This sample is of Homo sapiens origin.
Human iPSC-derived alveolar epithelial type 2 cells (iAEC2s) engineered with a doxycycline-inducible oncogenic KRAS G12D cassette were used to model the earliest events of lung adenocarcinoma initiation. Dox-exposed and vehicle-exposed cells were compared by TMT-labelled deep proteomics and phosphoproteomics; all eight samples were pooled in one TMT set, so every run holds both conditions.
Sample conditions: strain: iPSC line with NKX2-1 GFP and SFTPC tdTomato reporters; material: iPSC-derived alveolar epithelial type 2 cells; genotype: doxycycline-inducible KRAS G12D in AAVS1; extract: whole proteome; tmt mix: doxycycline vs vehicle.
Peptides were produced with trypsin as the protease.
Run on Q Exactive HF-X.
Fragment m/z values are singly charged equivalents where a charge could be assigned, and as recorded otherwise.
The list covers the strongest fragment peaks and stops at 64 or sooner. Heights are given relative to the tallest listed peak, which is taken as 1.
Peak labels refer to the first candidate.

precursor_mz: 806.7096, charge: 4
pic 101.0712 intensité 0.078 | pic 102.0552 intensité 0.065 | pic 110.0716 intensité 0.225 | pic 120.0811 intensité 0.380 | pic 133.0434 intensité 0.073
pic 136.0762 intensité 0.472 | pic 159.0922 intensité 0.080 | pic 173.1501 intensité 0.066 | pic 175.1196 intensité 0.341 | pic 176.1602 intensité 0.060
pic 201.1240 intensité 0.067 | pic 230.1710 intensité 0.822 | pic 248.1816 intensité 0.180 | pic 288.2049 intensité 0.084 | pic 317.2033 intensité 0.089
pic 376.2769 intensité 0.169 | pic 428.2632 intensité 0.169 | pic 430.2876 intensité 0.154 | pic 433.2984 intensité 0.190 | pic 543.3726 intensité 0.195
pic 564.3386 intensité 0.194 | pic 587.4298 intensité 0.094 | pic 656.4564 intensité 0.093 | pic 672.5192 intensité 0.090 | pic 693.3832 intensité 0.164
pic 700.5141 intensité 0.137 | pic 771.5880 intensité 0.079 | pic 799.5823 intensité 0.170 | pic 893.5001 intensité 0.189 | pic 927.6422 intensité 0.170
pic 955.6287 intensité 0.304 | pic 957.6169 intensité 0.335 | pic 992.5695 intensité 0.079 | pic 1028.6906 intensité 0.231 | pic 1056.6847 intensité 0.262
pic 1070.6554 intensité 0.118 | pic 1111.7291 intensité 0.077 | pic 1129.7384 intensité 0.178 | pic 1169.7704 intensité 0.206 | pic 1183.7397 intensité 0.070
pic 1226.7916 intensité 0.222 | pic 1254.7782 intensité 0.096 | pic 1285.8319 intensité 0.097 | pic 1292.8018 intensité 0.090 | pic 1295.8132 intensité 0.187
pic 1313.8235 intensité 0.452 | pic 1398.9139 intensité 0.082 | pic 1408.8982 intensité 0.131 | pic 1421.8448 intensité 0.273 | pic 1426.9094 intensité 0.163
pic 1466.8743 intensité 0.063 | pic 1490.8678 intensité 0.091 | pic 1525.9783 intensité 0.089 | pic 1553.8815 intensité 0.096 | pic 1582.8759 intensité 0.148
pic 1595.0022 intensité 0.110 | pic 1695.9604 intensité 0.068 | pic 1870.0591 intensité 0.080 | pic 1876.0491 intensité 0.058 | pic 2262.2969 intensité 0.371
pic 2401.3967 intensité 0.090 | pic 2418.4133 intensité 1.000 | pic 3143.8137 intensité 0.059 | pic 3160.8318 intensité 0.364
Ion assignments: 175.12 y1+, 428.26 y4+, 955.63 y7+, 1070.66 y8+, 1183.74 y9+, 1254.78 y10+, 587.43 b1+, 700.51 b2+, 799.58 b3+, 927.64 b4+, 1028.69 b5+, 1129.74 b6+, 1292.80 b7+, 1421.84 b8+, 1111.73 b6-H2O+, 672.52 a2+, 771.59 a3+, 101.07 Q immonium, 102.06 E immonium, 133.04 C(cam) immonium, 136.08 Y immonium, 230.17 tag ion
Peptide candidates:
#1 [TMT6plex]-K[TMT6plex]LVQTTYEC[Carbamidomethyl]LM[Oxidation]QAIDAVK[TMT6plex]PGVR 99%
Monoisotopic mass: 3222.8077 Da
Explained intensity: 36%
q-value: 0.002
Taxon: Homo sapiens
Residues whose order the peaks leave open: C9-Q12, A16-K18, P19-V21